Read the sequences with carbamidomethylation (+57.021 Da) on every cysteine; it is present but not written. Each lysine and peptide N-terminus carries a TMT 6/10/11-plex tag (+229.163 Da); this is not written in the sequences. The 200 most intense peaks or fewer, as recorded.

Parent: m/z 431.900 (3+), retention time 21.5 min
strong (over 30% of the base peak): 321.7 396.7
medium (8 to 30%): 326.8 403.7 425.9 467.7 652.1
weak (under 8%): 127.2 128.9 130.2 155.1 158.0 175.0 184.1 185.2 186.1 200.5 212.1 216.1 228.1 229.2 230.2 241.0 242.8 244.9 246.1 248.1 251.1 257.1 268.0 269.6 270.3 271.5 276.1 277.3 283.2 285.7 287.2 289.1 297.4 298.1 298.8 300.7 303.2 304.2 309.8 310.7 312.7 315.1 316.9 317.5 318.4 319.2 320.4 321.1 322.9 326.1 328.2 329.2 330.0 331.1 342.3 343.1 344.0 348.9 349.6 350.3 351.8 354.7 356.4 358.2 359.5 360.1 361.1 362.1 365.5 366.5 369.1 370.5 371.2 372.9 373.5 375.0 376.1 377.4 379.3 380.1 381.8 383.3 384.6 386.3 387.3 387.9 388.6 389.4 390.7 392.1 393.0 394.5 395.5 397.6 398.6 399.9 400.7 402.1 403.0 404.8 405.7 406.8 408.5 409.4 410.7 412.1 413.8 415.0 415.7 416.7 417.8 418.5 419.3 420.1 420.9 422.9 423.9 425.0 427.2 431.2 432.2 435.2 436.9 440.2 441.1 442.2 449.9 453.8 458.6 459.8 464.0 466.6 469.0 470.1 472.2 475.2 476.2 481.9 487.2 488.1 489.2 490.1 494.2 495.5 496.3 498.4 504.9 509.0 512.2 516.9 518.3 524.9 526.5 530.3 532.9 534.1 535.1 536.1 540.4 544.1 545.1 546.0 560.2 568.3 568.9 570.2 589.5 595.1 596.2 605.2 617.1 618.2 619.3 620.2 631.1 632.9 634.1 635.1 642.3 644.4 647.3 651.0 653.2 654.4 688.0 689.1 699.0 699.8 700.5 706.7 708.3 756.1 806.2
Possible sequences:
  GPGPGGPGGAGGAR (99%)
Modified residues: only the fixed ones | Chemical formula: C51[13C]4H89N18[15N]O17 | Calculated mass: 1292.6788 Da | Explained intensity: 44% | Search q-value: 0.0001 | Protein: Neurogranin (Nrgn, P60761) | Position in protein: 55-68 | Species: Mus musculus | Measured neutral mass: 1292.678 Da
Peaks accounted for:
  298.1 b5(2+)
  321.7 y8(2+)
  326.8 b6(2+)
  350.3 y9(2+)
  360.1 y4
  361.1 y4 iso1
  403.7 b8(2+)
  425.9 precursor-H2O(3+)
  467.7 b10(2+)
  488.1 y6
  489.2 y6 iso1
  496.3 b11(2+)
  642.3 y8
  652.1 b6
  653.2 b6 iso1

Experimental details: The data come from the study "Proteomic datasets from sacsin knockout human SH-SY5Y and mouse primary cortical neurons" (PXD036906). Origin (species): Mus musculus. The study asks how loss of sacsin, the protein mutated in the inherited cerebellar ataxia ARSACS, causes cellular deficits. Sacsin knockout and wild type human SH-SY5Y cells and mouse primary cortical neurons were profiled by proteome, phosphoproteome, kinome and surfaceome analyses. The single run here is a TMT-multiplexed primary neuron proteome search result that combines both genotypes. The digesting enzyme was trypsin. Fragmented using CID. Fragments were measured at unit resolution, so match them within 0.5 m/z.